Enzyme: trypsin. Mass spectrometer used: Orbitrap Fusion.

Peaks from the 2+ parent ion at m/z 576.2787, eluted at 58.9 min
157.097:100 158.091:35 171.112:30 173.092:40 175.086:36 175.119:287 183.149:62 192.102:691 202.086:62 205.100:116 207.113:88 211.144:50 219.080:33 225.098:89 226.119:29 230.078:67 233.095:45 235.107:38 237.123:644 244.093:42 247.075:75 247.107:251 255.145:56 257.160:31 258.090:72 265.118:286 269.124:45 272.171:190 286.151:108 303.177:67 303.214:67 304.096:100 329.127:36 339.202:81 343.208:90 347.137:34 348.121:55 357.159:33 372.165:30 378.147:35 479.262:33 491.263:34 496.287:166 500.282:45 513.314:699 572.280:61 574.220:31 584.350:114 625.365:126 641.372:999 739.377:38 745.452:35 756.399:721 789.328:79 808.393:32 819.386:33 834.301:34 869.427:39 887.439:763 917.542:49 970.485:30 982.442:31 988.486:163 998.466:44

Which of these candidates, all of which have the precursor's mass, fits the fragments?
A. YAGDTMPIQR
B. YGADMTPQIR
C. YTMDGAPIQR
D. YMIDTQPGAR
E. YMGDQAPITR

The answer is C.

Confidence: 99%
Ion assignments: y1 (175.119), y2 (303.177), y4 (513.314), y5 (584.350), y6 (641.372), y7 (756.399), y8 (887.439), y9 (988.486), b2 (265.118), y1-17 (158.091), y2-17 (286.151), y4-17 (496.287), y7-17 (739.377), y8-18 (869.427), y9-18 (970.485), b2-18 (247.107), b3-18 (378.147), a2 (237.123), PI-28 internal (183.149), TM-28 internal (205.100), PI internal (211.144), MD-28 internal (219.080), GAP internal (226.119), TM internal (233.095), DGA internal (244.093), MD internal (247.075), MDG internal (304.096), PIQ internal (339.202), TMD internal (348.121)